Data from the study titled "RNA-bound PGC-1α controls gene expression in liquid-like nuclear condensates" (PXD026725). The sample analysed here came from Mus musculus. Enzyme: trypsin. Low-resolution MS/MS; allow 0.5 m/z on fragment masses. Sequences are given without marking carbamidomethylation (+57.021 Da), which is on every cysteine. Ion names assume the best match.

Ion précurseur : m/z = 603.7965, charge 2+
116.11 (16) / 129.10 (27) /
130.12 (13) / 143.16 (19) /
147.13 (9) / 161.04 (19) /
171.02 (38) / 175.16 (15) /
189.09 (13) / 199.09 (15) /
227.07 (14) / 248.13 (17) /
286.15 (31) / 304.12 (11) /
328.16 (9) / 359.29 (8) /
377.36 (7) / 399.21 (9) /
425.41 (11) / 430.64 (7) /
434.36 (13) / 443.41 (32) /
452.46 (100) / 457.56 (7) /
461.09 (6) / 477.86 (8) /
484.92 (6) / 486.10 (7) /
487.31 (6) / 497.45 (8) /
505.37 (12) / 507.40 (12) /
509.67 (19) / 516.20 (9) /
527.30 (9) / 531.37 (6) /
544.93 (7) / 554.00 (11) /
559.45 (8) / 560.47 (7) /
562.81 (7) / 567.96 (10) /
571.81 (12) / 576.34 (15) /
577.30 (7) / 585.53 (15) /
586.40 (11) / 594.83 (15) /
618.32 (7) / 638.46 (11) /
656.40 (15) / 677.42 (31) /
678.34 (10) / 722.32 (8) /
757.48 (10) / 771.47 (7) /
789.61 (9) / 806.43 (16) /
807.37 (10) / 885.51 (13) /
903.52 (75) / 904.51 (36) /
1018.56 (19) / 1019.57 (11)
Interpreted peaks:
y1	147.13
y2	248.13
y3	377.36
y4	505.37
y5	576.34
y6	677.42
y7	806.43
y8	903.52
y8(2+)	452.46
y9	1018.56
b2	189.09
b3	304.12
y1-H2O	129.10
y8-H2O	885.51
y8-H2O(2+)	443.41
b2-H2O	171.02
b3-H2O	286.15
a2	161.04
parent-H2O(2+)	594.83
y5 M+1	577.30
y6 M+1	678.34
y7 M+1	807.37
y8 M+1	904.51
y9 M+1	1019.57
Possible identities: {"STDPETAKETK": "confident, 99%"}
Precursor mass error: +0.7 ppm
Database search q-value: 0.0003
Species: Mus musculus
Observed mass: 1205.578 Da
Order taken from the database: S1-T2